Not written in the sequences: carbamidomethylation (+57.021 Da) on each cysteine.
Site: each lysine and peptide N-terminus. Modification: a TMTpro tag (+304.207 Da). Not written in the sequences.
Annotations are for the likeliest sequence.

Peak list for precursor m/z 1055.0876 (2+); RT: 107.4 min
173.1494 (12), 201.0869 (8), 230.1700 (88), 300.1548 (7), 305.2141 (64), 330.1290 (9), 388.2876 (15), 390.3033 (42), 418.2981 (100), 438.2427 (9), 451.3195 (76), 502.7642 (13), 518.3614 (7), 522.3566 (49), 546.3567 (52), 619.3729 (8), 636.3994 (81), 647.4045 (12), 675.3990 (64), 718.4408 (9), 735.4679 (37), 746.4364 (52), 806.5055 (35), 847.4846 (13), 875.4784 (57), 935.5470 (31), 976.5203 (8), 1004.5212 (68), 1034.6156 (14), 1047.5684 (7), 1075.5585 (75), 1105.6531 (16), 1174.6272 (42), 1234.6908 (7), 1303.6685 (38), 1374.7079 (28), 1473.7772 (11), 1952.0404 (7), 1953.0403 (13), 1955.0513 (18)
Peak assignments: 201.09 internal-EA, 300.15 internal-EAV, 305.21 cleaved tag, 330.13 internal-EAE, 390.30 a1, 418.30 b1, 451.32 y1, 518.36 a2, 522.36 y2, 546.36 b2, 619.37 y3-NH3, 636.40 y3, 647.40 a3, 675.40 b3, 718.44 y4-NH3, 735.47 y4, 746.44 b4, 806.51 y5, 847.48 a5, 875.48 b5, 935.55 y6, 976.52 a6, 1004.52 b6, 1034.62 y7, 1047.57 a7, 1075.56 b7, 1105.65 y8, 1174.63 b8, 1234.69 y9, 1303.67 b9, 1374.71 b10, 1473.78 b11
Plausible peptides:
1. LQEAEEAVEAVNAK: 99%
Molecular formula: C79[13C]14H155N19[15N]4O31; Calculated monoisotopic mass: 2108.1610 Da; Precursor mass error: -0.2 ppm; Cleavages seen: 13 of 13; Protein: Myosin-7 (MYH7, P12883); Residues: 1397-1410; Measured neutral mass: 2108.161 Da; Order not shown by the fragments: none

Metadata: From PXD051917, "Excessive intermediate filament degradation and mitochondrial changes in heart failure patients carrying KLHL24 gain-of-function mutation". Sample species: Homo sapiens. Proteins were subjected to digestion with trypsin. Instrument: Orbitrap Exploris 480; fragmentation: HCD.